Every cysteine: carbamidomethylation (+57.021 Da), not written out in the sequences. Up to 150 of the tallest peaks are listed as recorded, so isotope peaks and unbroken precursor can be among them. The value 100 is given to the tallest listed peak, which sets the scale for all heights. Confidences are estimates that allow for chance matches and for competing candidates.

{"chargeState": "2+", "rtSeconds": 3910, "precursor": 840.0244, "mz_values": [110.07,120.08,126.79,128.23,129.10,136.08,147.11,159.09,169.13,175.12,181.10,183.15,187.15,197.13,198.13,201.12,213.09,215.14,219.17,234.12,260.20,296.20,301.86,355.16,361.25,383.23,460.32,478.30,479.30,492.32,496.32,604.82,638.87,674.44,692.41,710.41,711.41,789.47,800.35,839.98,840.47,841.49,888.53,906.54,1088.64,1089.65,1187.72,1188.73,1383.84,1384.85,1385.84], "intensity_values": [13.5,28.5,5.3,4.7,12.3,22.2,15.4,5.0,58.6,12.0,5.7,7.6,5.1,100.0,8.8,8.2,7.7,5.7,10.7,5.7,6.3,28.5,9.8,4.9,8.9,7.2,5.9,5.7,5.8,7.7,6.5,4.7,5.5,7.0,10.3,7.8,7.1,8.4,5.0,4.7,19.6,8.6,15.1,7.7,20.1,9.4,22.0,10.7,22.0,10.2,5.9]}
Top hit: VPVPVVSIVDLTVTLK (99%)
Calculated mass: 1678.0281 Da
Precursor error: +3.7 ppm
Share of listed intensity explained: 62%
Measured neutral mass: 1678.034 Da
Peak annotations:
y1-H2O+: 129.10
y1+: 147.11
a2+: 169.13
b2+: 197.13
b2+ isotope: 198.13
internal-SI: 201.12
internal-LT: 215.14
y2+: 260.20
b3+: 296.20
y3+: 361.25
y4+: 460.32
b5+: 492.32
y6+: 674.44
y13++: 692.41
y7+: 789.47
y8+: 888.53
y10+: 1088.64
y10+ isotope: 1089.65
y11+: 1187.72
y11+ isotope: 1188.73
y13+: 1383.84
y13+ isotope: 1384.85

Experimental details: enzyme=trypsin. MS2 spectra: HCD, acquired on Q Exactive.